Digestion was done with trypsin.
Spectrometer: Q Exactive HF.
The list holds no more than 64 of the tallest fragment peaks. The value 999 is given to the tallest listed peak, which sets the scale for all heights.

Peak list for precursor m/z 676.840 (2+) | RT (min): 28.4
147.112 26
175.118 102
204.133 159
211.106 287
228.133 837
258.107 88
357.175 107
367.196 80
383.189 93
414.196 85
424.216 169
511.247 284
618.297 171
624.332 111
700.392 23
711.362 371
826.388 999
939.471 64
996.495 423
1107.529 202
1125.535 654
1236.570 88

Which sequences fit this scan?
* VQEGIDSLSGYGK [0.99]

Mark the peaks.
y(1) = 147.112; y(2) = 204.133; b(2)-NH3 = 211.106; b(2) = 228.133; internal QE = 258.107; b(3) = 357.175; y(3) = 367.196; b(4) = 414.196; y(4) = 424.216; y(5) = 511.247; y(12)-H2O++ = 618.297; y(6) = 624.332; y(7) = 711.362; y(8) = 826.388; y(9) = 939.471; y(10) = 996.495; y(11)-H2O = 1107.529; y(11) = 1125.535; y(12)-NH3 = 1236.570